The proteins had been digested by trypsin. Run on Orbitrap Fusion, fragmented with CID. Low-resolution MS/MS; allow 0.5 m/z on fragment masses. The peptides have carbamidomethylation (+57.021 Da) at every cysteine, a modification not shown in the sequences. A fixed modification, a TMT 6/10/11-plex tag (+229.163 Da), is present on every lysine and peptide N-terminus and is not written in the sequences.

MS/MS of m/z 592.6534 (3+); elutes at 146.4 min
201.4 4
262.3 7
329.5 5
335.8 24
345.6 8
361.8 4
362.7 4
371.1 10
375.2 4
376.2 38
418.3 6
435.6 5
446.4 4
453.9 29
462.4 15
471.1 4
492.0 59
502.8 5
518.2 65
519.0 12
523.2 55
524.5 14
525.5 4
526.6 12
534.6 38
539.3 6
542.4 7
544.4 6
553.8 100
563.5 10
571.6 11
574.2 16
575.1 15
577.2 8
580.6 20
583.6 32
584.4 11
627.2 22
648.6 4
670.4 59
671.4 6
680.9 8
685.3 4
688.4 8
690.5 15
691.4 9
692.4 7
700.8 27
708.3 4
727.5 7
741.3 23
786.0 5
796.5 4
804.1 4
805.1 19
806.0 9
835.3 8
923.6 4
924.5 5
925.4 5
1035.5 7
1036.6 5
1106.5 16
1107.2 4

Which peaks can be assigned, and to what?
{"553.8": "b8++", "518.2": "b7++", "670.4": "y3", "523.2": "y2", "376.2": "y1", "453.9": "b6++", "700.8": "b10++", "335.8": "y3++", "741.3": "y4", "627.2": "b9++", "1106.5": "b8", "462.4": "y6-H2O++", "371.1": "y4++", "688.4": "b4", "835.3": "b5", "1035.5": "b7", "262.3": "y2++", "671.4": "y3 iso1", "418.3": "b5++", "1036.6": "b7 iso1", "435.6": "y5++"}

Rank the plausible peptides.
VPFDFAEAFM[Oxidation]K
Certainty: firm, 99%

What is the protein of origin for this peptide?
Lactate dehydrogenase (PAPYR_7734, A0ABQ8UGB2), residues 94 to 104.

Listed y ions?
y1, y2, y3, y4 and y5.

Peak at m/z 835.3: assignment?
m/z 835.3 = b5; the first 5 residues (VPFDF), charge 1+.

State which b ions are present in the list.
b4, b5, b6, b7, b8, b9 and b10.